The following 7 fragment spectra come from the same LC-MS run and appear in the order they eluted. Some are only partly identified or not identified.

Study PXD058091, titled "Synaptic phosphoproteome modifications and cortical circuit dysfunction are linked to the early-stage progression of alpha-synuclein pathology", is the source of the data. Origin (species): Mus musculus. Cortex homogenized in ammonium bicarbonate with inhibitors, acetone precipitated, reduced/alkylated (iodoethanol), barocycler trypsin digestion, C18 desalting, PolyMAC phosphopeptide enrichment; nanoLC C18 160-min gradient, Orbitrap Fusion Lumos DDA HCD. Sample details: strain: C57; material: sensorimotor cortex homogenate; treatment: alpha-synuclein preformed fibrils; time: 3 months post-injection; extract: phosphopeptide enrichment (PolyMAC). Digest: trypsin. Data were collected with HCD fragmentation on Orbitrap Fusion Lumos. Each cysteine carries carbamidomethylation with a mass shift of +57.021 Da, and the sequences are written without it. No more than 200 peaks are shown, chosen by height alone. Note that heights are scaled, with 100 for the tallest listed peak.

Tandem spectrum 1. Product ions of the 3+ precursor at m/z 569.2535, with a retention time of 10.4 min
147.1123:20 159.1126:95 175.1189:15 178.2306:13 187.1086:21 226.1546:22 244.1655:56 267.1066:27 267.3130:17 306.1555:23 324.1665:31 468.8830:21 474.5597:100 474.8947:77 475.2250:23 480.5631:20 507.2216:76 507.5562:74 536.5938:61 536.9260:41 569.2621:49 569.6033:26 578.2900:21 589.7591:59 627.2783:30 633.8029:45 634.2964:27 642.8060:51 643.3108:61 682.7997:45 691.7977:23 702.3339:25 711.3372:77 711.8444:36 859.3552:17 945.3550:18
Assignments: 147.1123 y1 | 244.1655 y2 | 627.2783 y10 2+ | 691.7977 y11 2+ | 507.2216 y12 3+ | 187.1086 b2 | 324.1665 b3 | 226.1546 y2-H2O | 578.2900 y10-H3PO4 2+ | 642.8060 y11-H3PO4 2+ | 711.3372 y12-H3PO4 2+ | 306.1555 b3-H2O | 682.7997 b12-H3PO4 2+ | 159.1126 a2 | 536.5938 precursor-H3PO4 3+ | 267.1066 int HE | 507.5562 y12 3+ isotope | 536.9260 precursor-H3PO4 3+ isotope | 643.3108 y11-H3PO4 2+ isotope | 711.8444 y12-H3PO4 2+ isotope
Proposed peptides:
#1 SVHESGQNHRYS(ph)PK	fairly confident
Monoisotopic mass: 1704.7369 Da
Measured neutral mass: 1704.739 Da
Order not shown by the fragments: S1-V2, S5-S12

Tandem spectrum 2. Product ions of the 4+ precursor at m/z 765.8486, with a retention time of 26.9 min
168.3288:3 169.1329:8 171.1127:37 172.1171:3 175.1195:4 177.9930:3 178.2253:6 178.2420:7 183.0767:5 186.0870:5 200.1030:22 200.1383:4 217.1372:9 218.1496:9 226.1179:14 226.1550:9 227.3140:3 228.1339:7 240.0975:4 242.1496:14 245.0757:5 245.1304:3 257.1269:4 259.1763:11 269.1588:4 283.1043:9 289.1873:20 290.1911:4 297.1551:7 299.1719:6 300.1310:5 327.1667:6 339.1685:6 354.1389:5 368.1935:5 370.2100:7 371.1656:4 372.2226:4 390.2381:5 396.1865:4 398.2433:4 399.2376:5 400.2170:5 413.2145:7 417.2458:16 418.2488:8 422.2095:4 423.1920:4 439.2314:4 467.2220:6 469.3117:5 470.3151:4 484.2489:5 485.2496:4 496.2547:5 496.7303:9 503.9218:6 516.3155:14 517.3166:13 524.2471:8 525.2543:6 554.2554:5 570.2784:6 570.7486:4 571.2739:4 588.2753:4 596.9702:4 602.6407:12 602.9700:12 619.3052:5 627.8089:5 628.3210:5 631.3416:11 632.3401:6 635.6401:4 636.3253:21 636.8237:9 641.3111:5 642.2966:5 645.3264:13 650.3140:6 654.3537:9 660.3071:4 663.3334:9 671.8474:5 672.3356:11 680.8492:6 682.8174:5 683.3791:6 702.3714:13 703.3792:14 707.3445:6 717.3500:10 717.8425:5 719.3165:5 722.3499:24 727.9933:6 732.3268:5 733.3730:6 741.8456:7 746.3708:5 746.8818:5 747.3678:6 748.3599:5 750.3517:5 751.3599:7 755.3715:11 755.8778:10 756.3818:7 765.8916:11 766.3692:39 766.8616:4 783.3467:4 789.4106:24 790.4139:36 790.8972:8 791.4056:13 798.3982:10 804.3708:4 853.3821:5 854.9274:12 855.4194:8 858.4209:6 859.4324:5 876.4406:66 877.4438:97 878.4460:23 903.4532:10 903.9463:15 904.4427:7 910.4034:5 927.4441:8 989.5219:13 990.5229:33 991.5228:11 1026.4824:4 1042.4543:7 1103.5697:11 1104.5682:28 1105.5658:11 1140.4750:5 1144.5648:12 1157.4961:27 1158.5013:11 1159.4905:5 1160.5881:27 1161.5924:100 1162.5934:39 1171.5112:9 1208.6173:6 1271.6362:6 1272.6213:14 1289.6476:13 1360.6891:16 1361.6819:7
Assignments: 390.2381 y3 | 619.3052 y5 | 750.3517 y6 | 804.3708 y14 2+ | 226.1550 b2 | 683.3791 b6 | 798.3982 b7 | 927.4441 b8 | 1157.4961 b10 | 372.2226 y3-H2O | 732.3268 y6-H2O | 1171.5112 y11-H3PO4 | 650.3140 y12-H3PO4 2+ | 755.3715 y14-H3PO4 2+ | 790.8972 y15-H3PO4 2+ | 854.9274 y17-H3PO4 2+ | 903.4532 y18-H3PO4 2+ | 226.1179 b4-H2O 2+ | 910.4034 b8-NH3 | 1140.4750 b10-NH3 | 755.8778 y14-H3PO4 2+ isotope | 756.3818 y14-H3PO4 2+ 2nd isotope | 791.4056 y15-H3PO4 2+ isotope | 1158.5013 b10 isotope
Proposed peptides:
#1 KPDQTLDEDDPGAAPLKGS(ph)GTHMNDKDK	tentative
#2 KPDQTLDEDDPGAAPLKGSGT(ph)HMNDKDK	doubtful
The peaks do not settle the modification site.
Measured neutral mass: 3059.365 Da
Looks chimeric with: AVAQGNLSSADVQAAK (2+, m/z 765.40): 171.1127 b2 | 218.1496 y2 | 242.1496 b3 | 289.1873 y3 | 370.2100 b4 | 417.2458 y4 | 516.3155 y5 | 631.3416 y6 | 654.3537 b7 | 789.4106 y8 | 876.4406 y9 | 989.5219 y10 | 1103.5697 y11 | 1160.5881 y12

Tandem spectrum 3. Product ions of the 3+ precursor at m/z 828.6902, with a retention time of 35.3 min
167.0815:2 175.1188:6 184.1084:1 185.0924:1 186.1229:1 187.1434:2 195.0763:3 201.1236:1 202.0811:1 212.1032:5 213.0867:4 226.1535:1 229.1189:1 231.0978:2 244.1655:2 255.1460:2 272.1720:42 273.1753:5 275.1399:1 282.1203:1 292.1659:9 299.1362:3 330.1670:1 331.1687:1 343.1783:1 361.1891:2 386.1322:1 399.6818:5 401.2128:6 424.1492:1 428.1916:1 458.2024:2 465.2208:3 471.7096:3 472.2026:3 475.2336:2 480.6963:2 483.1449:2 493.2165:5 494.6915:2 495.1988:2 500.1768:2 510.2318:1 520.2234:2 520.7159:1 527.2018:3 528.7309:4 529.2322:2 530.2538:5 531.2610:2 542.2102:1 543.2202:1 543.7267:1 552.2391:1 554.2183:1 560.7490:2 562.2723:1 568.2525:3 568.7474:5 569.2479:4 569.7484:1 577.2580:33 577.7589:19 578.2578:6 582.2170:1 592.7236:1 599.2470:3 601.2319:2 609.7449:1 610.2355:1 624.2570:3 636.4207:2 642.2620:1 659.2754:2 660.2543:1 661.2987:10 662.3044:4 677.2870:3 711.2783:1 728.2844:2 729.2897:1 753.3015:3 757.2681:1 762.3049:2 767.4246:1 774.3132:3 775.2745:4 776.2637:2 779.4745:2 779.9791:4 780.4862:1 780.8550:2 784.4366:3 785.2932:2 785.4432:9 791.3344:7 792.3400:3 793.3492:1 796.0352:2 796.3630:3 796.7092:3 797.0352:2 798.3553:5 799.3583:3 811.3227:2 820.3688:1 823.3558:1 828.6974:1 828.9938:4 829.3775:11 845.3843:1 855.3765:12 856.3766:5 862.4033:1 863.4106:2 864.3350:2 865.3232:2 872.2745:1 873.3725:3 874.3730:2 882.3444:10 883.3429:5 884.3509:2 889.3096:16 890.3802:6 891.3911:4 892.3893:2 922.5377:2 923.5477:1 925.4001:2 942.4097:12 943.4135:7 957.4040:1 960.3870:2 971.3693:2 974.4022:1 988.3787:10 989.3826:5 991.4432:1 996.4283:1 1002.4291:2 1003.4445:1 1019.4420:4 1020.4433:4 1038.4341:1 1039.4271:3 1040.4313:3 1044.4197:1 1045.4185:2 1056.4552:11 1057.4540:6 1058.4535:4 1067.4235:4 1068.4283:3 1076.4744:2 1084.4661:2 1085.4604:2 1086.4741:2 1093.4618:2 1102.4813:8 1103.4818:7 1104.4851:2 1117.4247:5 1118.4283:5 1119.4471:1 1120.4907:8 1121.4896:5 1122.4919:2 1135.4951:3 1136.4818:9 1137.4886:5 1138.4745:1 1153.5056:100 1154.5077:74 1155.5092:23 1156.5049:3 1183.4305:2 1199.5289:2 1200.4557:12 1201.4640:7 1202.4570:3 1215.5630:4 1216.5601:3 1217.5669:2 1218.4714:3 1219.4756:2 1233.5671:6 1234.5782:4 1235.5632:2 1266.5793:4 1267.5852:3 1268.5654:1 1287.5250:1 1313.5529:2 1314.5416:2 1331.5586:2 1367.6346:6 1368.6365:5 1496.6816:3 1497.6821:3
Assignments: 175.1188 y1 | 272.1720 y2 | 401.2128 y3 | 530.2538 y4 | 661.2987 y5 | 798.3553 y6 | 399.6818 y6 2+ | 855.3765 y7 | 428.1916 y7 2+ | 942.4097 y8 | 471.7096 y8 2+ | 1056.4552 y9 | 528.7309 y9 2+ | 1153.5056 y10 | 577.2580 y10 2+ | 1266.5793 y11 | 1367.6346 y12 | 1496.6816 y13 | 292.1659 b2 | 775.2745 b6 | 889.3096 b7 | 988.3787 b8 | 494.6915 b8 2+ | 1117.4247 b9 | 1218.4714 b10 | 609.7449 b10 2+ | 1331.5586 b11 | 255.1460 y2-NH3 | 1038.4341 y9-H2O | 1039.4271 y9-NH3 | 520.2234 y9-NH3 2+ | 1135.4951 y10-H2O | 1136.4818 y10-NH3 | 568.2525 y10-H2O 2+ | 568.7474 y10-NH3 2+ | 275.1399 b2-NH3 | 361.1891 b3-H3PO4 | 475.2336 b4-H3PO4 | 677.2870 b6-H3PO4 | 791.3344 b7-H3PO4 | 872.2745 b7-NH3 | 1019.4420 b9-H3PO4 | 510.2318 b9-H3PO4 2+ | 1120.4907 b10-H3PO4 | 1200.4557 b10-H2O | 560.7490 b10-H3PO4 2+ | 601.2319 b10-NH3 2+ | 1233.5671 b11-H3PO4 | 1313.5529 b11-H2O | 960.3870 a8 | 796.0352 precursor-H3PO4 3+ | 184.1084 int PN-CO | 201.1236 int VE-CO | 202.0811 int NS | 212.1032 int PN | 213.0867 int ET-H2O | 229.1189 int VE | 231.0978 int ET | 282.1203 int SGH | 299.1362 int PNS | 330.1670 int VET | 493.2165 int PNSGH | 624.2570 int PNSGHM | 273.1753 y2 isotope | 529.2322 y9 2+ isotope | 531.2610 y4 isotope | 569.2479 y10-NH3 2+ isotope | 569.7484 y10-NH3 2+ 2nd isotope | 577.7589 y10 2+ isotope | 578.2578 y10 2+ 2nd isotope | 662.3044 y5 isotope | 792.3400 b7-H3PO4 isotope | 793.3492 b7-H3PO4 2nd isotope | 796.3630 precursor-H3PO4 3+ isotope | 799.3583 y6 isotope | 856.3766 y7 isotope | 943.4135 y8 isotope | 989.3826 b8 isotope | 1020.4433 b9-H3PO4 isotope | 1040.4313 y9-NH3 isotope | 1057.4540 y9 isotope | 1058.4535 y9 2nd isotope | 1118.4283 b9 isotope | 1121.4896 b10-H3PO4 isotope | 1122.4919 b10-H3PO4 2nd isotope | 1137.4886 y10-NH3 isotope | 1154.5077 y10 isotope | 1155.5092 y10 2nd isotope | 1156.5049 y10 3rd isotope | 1201.4640 b10-H2O isotope | 1202.4570 b10-H2O 2nd isotope | 1219.4756 b10 isotope | 1234.5782 b11-H3PO4 isotope | 1267.5852 y11 isotope | 1368.6365 y12 isotope | 1497.6821 y13 isotope
Proposed peptides:
#1 KYS(ph)NSDNVETIPNSGHMEEPR	leaning
#2 KYSNS(ph)DNVETIPNSGHMEEPR	doubtful
The peaks do not settle the modification site.
Measured neutral mass: 2483.049 Da

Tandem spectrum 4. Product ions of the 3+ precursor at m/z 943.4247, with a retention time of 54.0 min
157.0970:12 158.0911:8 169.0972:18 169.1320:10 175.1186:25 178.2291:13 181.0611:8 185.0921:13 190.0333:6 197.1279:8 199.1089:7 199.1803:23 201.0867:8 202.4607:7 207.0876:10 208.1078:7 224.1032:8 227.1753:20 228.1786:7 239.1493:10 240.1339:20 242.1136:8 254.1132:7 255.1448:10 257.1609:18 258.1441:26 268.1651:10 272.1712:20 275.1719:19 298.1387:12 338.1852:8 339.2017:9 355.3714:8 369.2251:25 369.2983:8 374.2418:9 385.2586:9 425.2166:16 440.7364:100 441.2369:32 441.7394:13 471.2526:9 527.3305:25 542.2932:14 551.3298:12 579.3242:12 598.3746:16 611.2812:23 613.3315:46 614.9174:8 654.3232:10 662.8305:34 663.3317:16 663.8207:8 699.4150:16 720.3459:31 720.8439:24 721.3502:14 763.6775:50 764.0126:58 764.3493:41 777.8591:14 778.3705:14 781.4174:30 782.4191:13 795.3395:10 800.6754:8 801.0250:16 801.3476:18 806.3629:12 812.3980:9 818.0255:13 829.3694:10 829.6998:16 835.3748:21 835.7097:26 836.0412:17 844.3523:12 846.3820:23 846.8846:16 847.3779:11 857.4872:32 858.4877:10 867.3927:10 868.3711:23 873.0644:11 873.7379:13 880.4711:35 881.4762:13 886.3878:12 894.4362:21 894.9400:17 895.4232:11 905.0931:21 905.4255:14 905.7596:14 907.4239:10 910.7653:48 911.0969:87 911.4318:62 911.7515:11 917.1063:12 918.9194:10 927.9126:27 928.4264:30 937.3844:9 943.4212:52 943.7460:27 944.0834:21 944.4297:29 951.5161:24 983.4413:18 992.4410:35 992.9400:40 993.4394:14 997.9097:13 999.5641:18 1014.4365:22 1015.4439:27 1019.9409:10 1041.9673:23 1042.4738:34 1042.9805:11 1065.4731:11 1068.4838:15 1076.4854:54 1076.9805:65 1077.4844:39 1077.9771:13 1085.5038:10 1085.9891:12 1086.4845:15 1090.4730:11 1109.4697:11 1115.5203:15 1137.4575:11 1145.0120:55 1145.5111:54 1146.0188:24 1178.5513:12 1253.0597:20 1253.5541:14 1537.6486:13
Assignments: 175.1186 y1 | 338.1852 y2 | 425.2166 y3 | 611.2812 y5 | 880.4711 y7 | 440.7364 y7 2+ | 662.8305 y11 2+ | 720.3459 y12 2+ | 777.8591 y13 2+ | 846.3820 y14 2+ | 927.9126 y15 2+ | 992.4410 y16 2+ | 1041.9673 y17 2+ | 227.1753 b2 | 579.3242 b5 | 158.0911 y1-NH3 | 654.3232 y11-NH3 2+ | 1537.6486 y13-NH3 | 918.9194 y15-H2O 2+ | 983.4413 y16-H2O 2+ | 1076.4854 y18-H3PO4 2+ | 1145.0120 y19-H3PO4 2+ | 199.1803 a2 | 551.3298 a5 | 910.7653 precursor-H3PO4 3+ | 943.4212 precursor 3+ | 228.1786 b2 isotope | 441.2369 y7 2+ isotope | 441.7394 y7 2+ 2nd isotope | 663.3317 y11 2+ isotope | 720.8439 y12 2+ isotope | 721.3502 y12 2+ 2nd isotope | 846.8846 y14 2+ isotope | 881.4762 y7 isotope | 911.0969 precursor-H3PO4 3+ isotope | 911.4318 precursor-H3PO4 3+ 2nd isotope | 992.9400 y16 2+ isotope | 993.4394 y16 2+ 2nd isotope | 1042.4738 y17 2+ isotope | 1042.9805 y17 2+ 2nd isotope | 1076.9805 y18-H3PO4 2+ isotope | 1077.4844 y18-H3PO4 2+ 2nd isotope | 1077.9771 y18-H3PO4 2+ 3rd isotope | 1145.5111 y19-H3PO4 2+ isotope | 1146.0188 y19-H3PO4 2+ 2nd isotope
Proposed peptides:
#1 LLSQHS(ph)VEYHDDELSDLRGESYR	confident
Monoisotopic mass: 2827.2450 Da
Measured neutral mass: 2827.252 Da
Order not shown by the fragments: S3-H5, E13-D16, L17-R18, G19-E20

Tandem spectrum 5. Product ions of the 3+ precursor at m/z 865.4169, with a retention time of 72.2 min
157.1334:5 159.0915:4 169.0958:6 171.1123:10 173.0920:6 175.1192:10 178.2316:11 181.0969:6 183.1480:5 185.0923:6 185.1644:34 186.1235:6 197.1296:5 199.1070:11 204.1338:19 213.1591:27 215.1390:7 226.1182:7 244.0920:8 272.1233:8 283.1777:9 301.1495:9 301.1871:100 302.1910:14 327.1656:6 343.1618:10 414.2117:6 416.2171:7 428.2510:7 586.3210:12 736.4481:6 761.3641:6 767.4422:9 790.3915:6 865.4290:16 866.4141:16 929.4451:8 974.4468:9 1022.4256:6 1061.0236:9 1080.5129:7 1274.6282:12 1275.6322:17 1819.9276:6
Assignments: 204.1338 y2 | 301.1871 y3 | 416.2171 y4 | 586.3210 y6 | 974.4468 y9 | 213.1591 b2 | 186.1235 y2-H2O | 283.1777 y3-H2O | 929.4451 y17-NH3 2+ | 185.1644 a2 | 171.1123 int GL | 181.0969 int PT-H2O | 185.0923 int PS | 199.1070 int PT | 272.1233 int PSS | 327.1656 int PTQ | 159.0915 W immonium | 302.1910 y3 isotope
Proposed peptides:
#1 VLT(ph)PTQVM(ox)NRPSSISWDGLDPGK	doubtful
#2 VLTPTQVM(ox)NRPSS(ph)ISWDGLDPGK	doubtful
#3 VLTPTQVM(ox)NRPS(ph)SISWDGLDPGK	doubtful
#4 VLTPT(ph)QVM(ox)NRPSSISWDGLDPGK	doubtful
The peaks do not settle the modification site.
Measured neutral mass: 2593.229 Da

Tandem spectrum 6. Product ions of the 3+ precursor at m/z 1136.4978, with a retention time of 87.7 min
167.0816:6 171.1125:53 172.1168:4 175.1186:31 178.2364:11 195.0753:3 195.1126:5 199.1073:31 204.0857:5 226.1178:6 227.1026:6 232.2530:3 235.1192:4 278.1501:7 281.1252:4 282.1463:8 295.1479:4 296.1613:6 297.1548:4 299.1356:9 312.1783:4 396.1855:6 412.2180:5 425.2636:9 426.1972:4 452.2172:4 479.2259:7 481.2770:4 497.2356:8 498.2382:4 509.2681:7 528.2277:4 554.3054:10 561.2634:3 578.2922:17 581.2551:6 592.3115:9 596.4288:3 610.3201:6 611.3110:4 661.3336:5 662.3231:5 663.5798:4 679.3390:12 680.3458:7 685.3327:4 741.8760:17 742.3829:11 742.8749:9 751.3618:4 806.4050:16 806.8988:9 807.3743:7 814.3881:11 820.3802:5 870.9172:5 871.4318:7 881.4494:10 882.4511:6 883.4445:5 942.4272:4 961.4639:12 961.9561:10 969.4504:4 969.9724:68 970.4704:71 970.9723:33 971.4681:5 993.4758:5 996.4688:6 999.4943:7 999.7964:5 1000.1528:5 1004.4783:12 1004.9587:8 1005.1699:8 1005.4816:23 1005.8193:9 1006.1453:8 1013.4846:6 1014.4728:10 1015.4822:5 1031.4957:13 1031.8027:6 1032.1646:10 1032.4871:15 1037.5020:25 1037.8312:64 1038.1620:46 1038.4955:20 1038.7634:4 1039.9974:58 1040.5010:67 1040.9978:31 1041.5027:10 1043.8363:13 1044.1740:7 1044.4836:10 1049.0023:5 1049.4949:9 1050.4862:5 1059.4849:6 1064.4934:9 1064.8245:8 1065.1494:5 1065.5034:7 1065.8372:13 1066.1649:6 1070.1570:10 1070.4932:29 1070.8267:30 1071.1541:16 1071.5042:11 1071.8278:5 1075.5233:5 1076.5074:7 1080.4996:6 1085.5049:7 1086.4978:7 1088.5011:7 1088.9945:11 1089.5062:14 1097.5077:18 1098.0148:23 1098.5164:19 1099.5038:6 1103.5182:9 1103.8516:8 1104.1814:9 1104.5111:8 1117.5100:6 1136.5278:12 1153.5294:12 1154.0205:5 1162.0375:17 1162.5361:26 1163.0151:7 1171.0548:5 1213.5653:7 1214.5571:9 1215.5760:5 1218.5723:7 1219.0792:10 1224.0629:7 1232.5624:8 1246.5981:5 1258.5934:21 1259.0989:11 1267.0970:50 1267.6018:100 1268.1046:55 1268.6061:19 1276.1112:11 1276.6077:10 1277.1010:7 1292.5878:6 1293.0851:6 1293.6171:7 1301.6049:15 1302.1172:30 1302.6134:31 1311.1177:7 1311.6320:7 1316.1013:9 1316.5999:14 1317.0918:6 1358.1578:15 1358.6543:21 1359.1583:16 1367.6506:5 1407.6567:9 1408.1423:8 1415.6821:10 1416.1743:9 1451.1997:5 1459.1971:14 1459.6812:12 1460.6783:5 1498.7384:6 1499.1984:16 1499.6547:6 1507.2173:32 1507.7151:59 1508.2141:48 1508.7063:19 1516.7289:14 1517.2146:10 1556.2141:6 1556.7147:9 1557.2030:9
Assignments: 175.1186 y1 | 312.1783 y2 | 425.2636 y3 | 554.3054 y4 | 814.3881 y6 | 1014.4728 y8 | 1085.5049 y9 | 1213.5653 y10 | 685.3327 y11 2+ | 741.8760 y12 2+ | 806.4050 y13 2+ | 870.9172 y14 2+ | 969.9724 y16 2+ | 1088.9945 y18 2+ | 1316.1013 y22 2+ | 199.1073 b2 | 296.1613 b3 | 497.2356 b5 | 610.3201 b6 | 295.1479 y2-NH3 | 996.4688 y8-H2O | 961.4639 y16-NH3 2+ | 1004.4783 y17-H3PO4 2+ | 1039.9974 y18-H3PO4 2+ | 1097.5077 y19-H3PO4 2+ | 1162.0375 y20-H3PO4 2+ | 1218.5723 y21-H3PO4 2+ | 1267.0970 y22-H3PO4 2+ | 1556.2141 y27-H3PO4 2+ | 278.1501 b3-H2O | 479.2259 b5-H2O | 592.3115 b6-H2O | 679.3390 b7-H3PO4 | 969.4504 b9-H2O | 1499.6547 b27-H3PO4 2+ | 171.1125 a2 | 281.1252 int PSN-H2O | 282.1463 int PPS | 299.1356 int PSN | 396.1855 int PPSN | 412.2180 int PSNL | 172.1168 a2 isotope | 498.2382 b5 isotope | 680.3458 b7-H3PO4 isotope | 742.3829 y12 2+ isotope | 970.4704 y16 2+ isotope | 970.9723 y16 2+ 2nd isotope | 971.4681 y16 2+ 3rd isotope | 1015.4822 y8 isotope | 1040.5010 y18-H3PO4 2+ isotope | 1040.9978 y18-H3PO4 2+ 2nd isotope | 1041.5027 y18-H3PO4 2+ 3rd isotope | 1098.0148 y19-H3PO4 2+ isotope | 1098.5164 y19-H3PO4 2+ 2nd isotope | 1162.5361 y20-H3PO4 2+ isotope | 1219.0792 y21-H3PO4 2+ isotope | 1267.6018 y22-H3PO4 2+ isotope | 1268.1046 y22-H3PO4 2+ 2nd isotope | 1268.6061 y22-H3PO4 2+ 3rd isotope | 1316.5999 y22 2+ isotope | 1317.0918 y22 2+ 2nd isotope | 1556.7147 y27-H3PO4 2+ isotope | 1557.2030 y27-H3PO4 2+ 2nd isotope
Proposed peptides:
#1 TPPSNLS(ph)PIEDAS(ph)PTEELRQAAEMEELHR	confident
Monoisotopic mass: 3406.4789 Da
Measured neutral mass: 3406.472 Da
Order not shown by the fragments: T1-P2, S4-N5, P8-D11, A12-S13, P14-T15, A22-E23, M24-E25

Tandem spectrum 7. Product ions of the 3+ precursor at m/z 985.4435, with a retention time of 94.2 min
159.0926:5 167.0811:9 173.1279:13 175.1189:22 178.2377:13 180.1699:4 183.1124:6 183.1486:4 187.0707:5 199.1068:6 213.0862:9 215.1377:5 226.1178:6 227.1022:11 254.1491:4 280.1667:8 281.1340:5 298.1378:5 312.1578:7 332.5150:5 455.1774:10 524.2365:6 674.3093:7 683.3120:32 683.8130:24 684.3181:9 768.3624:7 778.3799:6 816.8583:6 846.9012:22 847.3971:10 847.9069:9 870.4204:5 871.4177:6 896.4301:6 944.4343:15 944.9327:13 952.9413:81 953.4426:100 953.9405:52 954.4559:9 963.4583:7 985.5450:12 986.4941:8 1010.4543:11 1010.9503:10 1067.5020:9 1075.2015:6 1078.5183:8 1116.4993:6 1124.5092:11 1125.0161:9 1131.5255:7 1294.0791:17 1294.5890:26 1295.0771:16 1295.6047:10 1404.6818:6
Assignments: 175.1189 y1 | 683.3120 y11 2+ | 846.9012 y14 2+ | 952.9413 y16 2+ | 1010.4543 y17 2+ | 1124.5092 y19 2+ | 674.3093 y11-H2O 2+ | 944.4343 y16-NH3 2+ | 183.1124 b2-H3PO4 | 280.1667 b3-H3PO4 | 213.0862 int DP | 312.1578 int PDV | 683.8130 y11 2+ isotope | 684.3181 y11 2+ 2nd isotope | 847.3971 y14 2+ isotope | 944.9327 y16-NH3 2+ isotope | 953.4426 y16 2+ isotope | 953.9405 y16 2+ 2nd isotope | 1010.9503 y17 2+ isotope | 1125.0161 y19 2+ isotope
Proposed peptides:
#1 S(ph)LPSLEDIDPDVLDSMHSLGCFRDR	leaning
#2 SLPS(ph)LEDIDPDVLDSMHSLGCFRDR	doubtful
The peaks do not settle the modification site.
Measured neutral mass: 2953.309 Da